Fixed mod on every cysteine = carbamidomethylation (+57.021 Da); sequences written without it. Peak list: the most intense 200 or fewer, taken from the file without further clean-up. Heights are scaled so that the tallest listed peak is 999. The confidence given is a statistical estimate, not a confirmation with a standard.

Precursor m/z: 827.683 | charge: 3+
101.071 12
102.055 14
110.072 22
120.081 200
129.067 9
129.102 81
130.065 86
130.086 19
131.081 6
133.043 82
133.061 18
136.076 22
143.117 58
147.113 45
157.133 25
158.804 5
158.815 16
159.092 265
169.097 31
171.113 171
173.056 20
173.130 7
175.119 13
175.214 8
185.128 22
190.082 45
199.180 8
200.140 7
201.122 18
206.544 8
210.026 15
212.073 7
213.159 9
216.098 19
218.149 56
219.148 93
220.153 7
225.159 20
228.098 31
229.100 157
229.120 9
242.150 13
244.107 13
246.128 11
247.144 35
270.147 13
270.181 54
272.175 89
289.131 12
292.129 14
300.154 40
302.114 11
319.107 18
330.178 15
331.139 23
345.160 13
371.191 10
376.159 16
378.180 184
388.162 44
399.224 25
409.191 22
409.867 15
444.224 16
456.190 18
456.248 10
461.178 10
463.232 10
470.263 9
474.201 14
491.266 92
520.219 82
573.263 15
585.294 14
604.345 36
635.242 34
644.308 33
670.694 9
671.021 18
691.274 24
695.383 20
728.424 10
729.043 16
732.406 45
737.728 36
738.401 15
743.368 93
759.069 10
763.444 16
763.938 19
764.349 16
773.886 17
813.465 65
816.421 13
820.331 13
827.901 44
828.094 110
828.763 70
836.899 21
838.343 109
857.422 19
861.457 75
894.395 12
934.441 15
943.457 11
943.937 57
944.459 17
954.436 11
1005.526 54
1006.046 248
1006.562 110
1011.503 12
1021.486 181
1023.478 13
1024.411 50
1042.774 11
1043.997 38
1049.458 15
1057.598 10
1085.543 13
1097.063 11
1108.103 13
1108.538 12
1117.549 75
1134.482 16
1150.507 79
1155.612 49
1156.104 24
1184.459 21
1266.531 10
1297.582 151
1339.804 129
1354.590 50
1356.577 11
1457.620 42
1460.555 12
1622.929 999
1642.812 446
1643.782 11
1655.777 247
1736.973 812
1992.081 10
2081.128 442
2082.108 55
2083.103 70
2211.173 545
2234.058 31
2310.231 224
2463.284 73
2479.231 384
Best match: CKESADFWCFECEQLLCAK (firm, 99%)
Monoisotopic mass: 2480.0269 Da; Matched intensity: 21%; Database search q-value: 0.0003; Species: Homo sapiens; Observed mass: 2480.027 Da; Order taken from the database: C1-K2, E3-D6
Fragment ions: 159.092 is imm. W, 120.081 is imm. F, 378.180 is y3, 1021.486 is y8, 1297.582 is y10, 838.343 is b7, 491.266 is y4, 133.043 is a1, 520.219 is internal ADFW, 129.102 is y1-H2O, 1150.507 is y9, 861.457 is y7, 218.149 is y2, 1024.411 is b8, 732.406 is y6, 147.113 is y1, 1457.620 is y11, 604.345 is y5, 691.274 is b6, 1184.459 is b9, 130.086 is y1-NH3, 201.122 is y2-NH3, 102.055 is imm. E, 820.331 is b7-H2O, 345.160 is internal LCA, 289.131 is b2, 101.071 is imm. Q, 1460.555 is b11, 371.191 is internal EQL, 200.140 is y2-H2O

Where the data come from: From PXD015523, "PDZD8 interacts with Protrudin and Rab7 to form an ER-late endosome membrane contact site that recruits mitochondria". Sample source (organism): Homo sapiens. The digest was prepared with trypsin. What were the spectra measured on? Q Exactive Plus. Peaks come from MaxQuant's processed lists, in which most multiply charged fragments are given as 1+.